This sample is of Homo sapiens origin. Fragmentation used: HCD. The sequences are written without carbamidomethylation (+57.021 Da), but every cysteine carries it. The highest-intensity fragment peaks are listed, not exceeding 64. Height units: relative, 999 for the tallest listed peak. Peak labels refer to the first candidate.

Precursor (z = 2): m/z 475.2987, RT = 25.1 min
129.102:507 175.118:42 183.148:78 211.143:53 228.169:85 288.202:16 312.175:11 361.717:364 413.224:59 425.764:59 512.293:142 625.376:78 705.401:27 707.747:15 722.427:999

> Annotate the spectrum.
y1: 175.12
y2: 312.18
y3: 413.22
y4: 512.29
y5: 625.38
y6: 722.43
y6 2+: 361.72
y7 2+: 425.76
b2: 228.17
y6-NH3: 705.40
b2-NH3: 211.14

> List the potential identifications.
  VKPLVTHR: almost certain

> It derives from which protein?
Sorbitol dehydrogenase (SORD, Q00796), residues 318 to 325.

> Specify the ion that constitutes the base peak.
Peak at m/z 722.427, assigned y6: the last 6 residues (PLVTHR), charge 1+.

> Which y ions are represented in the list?
y1, y2, y3, y4, y5, y6 and y7.